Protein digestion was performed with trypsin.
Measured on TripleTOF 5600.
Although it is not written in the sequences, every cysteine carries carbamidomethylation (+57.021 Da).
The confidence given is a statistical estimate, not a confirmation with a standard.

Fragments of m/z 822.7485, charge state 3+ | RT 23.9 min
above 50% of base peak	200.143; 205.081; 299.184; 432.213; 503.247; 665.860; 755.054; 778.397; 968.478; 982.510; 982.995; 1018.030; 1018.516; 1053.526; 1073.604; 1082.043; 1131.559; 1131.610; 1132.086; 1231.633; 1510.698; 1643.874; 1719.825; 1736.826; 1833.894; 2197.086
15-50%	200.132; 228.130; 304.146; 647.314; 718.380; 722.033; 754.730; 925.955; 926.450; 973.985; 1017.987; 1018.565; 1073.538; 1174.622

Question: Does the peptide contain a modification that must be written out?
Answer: No, none.

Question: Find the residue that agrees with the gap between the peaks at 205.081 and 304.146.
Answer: The separation is 99.065, consistent with valine (V) at residue mass 99.068.

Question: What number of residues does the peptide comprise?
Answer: 25 residues long.

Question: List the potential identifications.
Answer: {"NLPAGHGLNAQTGVYEDLLAAGVAD": 0.99}

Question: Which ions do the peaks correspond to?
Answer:
1053.526 b21^2+
982.995 b19^2+ M+1
1833.894 b18-NH3
205.081 y2
1719.825 b17-H2O
503.247 y6
1082.043 b22^2+
200.143 a2
982.510 b19^2+
1018.030 b20^2+
665.860 b14^2+
1131.559 b23^2+
432.213 y5
1018.516 b20^2+ M+1
1231.633 b13
926.450 b18^2+ M+1
1073.538 b11
228.130 b2
647.314 b7
1174.622 b12
304.146 y3
925.955 b18^2+
973.985 b19-NH3^2+

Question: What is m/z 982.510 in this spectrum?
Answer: m/z 982.510 is labelled b19^2+, which refers to the first 19 residues (NLPAGHGLNAQTGVYEDLL), charge 2+.

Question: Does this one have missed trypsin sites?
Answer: No.

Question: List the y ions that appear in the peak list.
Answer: y2, y3, y5 and y6.

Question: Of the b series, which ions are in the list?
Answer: b2, b7, b11, b12, b13, b14, b18, b19, b20, b21, b22 and b23.